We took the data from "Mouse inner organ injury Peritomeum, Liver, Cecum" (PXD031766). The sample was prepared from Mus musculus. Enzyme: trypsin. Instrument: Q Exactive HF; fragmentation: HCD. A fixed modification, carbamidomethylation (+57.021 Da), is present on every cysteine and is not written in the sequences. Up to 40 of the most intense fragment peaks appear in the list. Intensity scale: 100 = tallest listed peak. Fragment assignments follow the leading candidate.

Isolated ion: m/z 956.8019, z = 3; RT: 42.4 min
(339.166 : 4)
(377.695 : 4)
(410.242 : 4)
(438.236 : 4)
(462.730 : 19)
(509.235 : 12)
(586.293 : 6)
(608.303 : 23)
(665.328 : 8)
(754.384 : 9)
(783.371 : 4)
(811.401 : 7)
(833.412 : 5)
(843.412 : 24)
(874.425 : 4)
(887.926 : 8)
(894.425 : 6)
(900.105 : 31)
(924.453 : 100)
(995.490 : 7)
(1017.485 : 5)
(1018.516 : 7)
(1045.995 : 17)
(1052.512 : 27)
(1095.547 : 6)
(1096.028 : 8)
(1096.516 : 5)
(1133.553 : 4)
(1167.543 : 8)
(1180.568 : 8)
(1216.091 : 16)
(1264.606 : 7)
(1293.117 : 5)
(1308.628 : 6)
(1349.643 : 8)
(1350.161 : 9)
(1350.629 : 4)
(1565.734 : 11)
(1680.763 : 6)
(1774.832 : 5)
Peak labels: 586.293 is y6 | 754.384 is y8 +PA | 377.695 is y8++ | 811.401 is y9 +G | 924.453 is y10 +P(ox) | 462.730 is y10++ | 995.490 is y11 +A | 1052.512 is y12 +G | 1180.568 is y13 +Q | 1308.628 is y15 +GA | 1565.734 is y18 +GEA | 783.371 is y18++ | 1680.763 is y19 +D | 1017.485 is y23++ | 1045.995 is y24++ +G | 1216.091 is y28++ | 1264.606 is y29++ +P | 1293.117 is y30++ +G | 1349.643 is y31++ +P(ox) | 438.236 is b5 | 608.303 is b7 +P(ox)G | 410.242 is a5 | 339.166 is PP(ox)GA internal | 509.235 is P(ox)GPP(ox)GA internal
Match: GLP(ox)GPP(ox)GAVGPAGKDGEAGAQGAP(ox)GPAGPAGER
Match probability: 75%
Lower-ranked matches: another sequence or form (25%)